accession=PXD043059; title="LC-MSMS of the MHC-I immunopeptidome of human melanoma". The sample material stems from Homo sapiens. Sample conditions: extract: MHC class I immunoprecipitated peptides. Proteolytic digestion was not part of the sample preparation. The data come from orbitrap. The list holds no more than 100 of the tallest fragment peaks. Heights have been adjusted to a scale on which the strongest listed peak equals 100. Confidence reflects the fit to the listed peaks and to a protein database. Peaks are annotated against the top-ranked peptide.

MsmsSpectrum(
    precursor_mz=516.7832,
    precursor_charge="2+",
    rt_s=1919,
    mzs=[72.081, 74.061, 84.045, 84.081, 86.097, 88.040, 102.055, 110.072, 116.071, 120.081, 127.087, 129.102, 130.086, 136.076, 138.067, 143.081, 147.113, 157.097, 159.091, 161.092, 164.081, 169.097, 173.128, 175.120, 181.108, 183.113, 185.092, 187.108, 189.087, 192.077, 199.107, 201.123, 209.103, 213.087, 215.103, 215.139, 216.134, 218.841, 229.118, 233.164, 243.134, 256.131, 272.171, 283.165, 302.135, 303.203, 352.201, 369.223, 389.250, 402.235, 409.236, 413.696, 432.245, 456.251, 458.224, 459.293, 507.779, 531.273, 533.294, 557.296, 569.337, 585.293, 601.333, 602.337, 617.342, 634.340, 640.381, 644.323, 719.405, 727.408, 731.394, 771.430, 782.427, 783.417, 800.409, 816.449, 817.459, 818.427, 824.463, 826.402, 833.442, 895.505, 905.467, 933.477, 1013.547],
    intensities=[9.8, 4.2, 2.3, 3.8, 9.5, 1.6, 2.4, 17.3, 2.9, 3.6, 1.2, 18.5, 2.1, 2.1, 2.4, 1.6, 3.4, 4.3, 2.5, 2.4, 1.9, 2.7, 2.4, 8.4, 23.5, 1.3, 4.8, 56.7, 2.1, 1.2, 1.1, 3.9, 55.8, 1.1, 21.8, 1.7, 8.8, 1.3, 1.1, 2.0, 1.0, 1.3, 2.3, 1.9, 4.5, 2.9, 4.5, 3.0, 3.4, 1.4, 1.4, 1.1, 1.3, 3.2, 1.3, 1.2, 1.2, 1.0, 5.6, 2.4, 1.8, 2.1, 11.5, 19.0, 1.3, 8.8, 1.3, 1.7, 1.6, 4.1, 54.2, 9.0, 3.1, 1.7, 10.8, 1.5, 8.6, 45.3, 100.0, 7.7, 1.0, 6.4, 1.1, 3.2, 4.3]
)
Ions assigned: y8 at 824.463 | b2 at 209.103 | a2 at 181.108 | imm. H at 110.072 | imm. L/I at 86.097 | y1 at 175.120 | y9 at 895.505 | y3-NH3 at 352.201 | y7 at 727.408 | y4 at 456.251 | y3 at 369.223 | y2 at 272.171 | y5 at 569.337 | APS internal at 256.131 | y6 at 640.381 | p-H2O++ at 507.779
Ranking:
1. HAPSALSPPR [99%]
Chemical formula: C45H73N15O13
Calculated mass: 1031.5512 Da
Matched intensity: 37%
Cleavages seen: 9 of 9
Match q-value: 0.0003
Organism: Homo sapiens